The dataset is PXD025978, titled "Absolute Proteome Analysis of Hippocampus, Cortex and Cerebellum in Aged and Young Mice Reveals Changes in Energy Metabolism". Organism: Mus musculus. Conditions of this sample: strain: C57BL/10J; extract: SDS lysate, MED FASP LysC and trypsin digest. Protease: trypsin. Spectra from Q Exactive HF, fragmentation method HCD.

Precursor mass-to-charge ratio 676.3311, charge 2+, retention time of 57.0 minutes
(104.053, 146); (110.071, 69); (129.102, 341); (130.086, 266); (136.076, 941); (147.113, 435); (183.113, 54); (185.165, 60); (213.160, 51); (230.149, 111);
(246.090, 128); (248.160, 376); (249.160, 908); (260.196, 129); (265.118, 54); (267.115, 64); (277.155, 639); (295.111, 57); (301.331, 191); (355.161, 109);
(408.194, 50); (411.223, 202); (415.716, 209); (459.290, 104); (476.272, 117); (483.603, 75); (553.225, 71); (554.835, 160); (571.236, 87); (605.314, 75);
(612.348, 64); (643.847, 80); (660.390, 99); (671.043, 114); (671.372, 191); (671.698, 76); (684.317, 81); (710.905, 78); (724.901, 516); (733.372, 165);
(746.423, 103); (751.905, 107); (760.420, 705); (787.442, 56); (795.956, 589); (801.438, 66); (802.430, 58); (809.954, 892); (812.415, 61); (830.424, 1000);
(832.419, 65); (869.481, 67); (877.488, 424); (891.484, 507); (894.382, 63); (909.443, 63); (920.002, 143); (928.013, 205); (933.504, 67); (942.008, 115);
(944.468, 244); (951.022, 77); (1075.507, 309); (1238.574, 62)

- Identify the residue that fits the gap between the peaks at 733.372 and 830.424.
  The distance between the peaks is 97.052, which fits the residue mass of proline (P), 97.053.

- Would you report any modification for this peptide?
  No, none.

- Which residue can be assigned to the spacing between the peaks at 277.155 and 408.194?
  gap=131.039; residue=methionine (M); residue mass=131.040

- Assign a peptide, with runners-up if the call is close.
  1. LYMNPGAESELK, 0.99

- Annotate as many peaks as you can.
  830.424 y8 | 136.076 imm Y | 249.160 a2 | 277.155 b2 | 147.113 y1 | 129.102 y1-H2O | 1075.507 y10 | 130.086 y1-NH3 | 944.468 y9 | 415.716 y8++ | 733.372 y7 | 104.053 imm M | 260.196 y2 | 246.090 int. MN | 476.272 y4 | 355.161 int. PGAE | 571.236 int. PGAESE | 605.314 y5 | 267.115 int. YM-CO | 1238.574 y11 | 812.415 y8-H2O | 295.111 int. YM | 408.194 b3

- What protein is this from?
  Intermembrane lipid transfer protein VPS13C (Vps13c, Q8BX70), residues 305 to 316.